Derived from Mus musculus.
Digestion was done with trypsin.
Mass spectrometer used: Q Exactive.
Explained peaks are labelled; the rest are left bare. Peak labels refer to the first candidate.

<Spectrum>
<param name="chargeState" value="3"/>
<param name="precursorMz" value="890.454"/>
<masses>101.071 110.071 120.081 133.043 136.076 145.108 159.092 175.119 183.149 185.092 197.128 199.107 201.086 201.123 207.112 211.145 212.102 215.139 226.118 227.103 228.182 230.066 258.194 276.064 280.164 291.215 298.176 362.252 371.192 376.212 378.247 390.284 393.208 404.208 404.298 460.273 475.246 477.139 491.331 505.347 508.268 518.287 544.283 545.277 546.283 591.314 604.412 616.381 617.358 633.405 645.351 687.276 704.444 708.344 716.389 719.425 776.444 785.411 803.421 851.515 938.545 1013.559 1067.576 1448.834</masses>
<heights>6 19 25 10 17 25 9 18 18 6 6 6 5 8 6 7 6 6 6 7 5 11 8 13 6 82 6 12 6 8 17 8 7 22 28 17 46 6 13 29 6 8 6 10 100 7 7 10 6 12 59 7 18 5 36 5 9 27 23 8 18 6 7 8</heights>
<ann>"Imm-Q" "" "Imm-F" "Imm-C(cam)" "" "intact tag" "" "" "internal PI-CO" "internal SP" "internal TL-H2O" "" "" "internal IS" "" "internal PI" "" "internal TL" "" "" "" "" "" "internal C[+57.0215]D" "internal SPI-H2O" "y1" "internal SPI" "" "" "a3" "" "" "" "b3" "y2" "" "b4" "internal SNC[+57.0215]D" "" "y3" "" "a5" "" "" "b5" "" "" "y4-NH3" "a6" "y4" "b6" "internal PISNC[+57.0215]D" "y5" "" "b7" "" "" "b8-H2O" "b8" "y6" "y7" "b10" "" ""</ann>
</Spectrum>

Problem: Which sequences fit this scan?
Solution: [+144.1021]-AGMAAVASPISNC[+57.0215]DLESFAQTLK[+144.1021]
Confidence: 0.99

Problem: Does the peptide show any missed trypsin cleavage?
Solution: No, none.

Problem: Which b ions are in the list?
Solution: b3, b4, b5, b6, b7, b8 and b10.

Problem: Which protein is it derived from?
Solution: Long-chain fatty acid transport protein 4 (Slc27a4, Q91VE0), residues 548 to 570.